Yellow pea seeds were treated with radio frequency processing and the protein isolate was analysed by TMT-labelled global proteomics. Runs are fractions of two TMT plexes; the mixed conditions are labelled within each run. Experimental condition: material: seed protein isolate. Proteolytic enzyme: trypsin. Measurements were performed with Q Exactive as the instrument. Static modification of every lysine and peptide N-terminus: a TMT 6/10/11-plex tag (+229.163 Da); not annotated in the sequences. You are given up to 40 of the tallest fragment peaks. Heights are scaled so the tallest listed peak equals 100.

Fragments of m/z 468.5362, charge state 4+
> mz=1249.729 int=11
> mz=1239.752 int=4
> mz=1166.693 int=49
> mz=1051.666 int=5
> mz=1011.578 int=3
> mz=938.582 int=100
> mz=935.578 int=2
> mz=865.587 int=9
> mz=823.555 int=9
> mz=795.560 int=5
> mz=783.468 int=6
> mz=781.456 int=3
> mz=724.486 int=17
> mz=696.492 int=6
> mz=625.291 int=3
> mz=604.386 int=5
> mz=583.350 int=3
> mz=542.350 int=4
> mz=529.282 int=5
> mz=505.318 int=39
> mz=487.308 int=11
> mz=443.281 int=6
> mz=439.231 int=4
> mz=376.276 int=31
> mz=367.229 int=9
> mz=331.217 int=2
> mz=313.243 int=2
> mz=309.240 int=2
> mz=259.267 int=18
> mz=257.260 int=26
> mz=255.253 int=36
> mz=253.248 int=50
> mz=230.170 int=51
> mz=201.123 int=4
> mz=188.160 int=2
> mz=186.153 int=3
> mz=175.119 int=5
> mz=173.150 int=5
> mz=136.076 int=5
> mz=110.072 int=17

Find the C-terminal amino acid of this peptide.
That is lysine (K).

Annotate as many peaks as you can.
376.276 -> y1, 505.318 -> y2, 604.386 -> y3, 367.229 -> b1, 724.486 -> b2, 823.555 -> b3, 938.582 -> b4, 1051.666 -> b5, 1166.693 -> b6, 487.308 -> y2-H2O, 1249.729 -> b7-H2O, 696.492 -> a2, 795.560 -> a3, 201.123 -> int. TV, 110.072 -> immonium H, 230.170 -> intact tag

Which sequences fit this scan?
HKVDIDTVEK
P(correct): 99%

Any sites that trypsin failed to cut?
n = 1; after K2.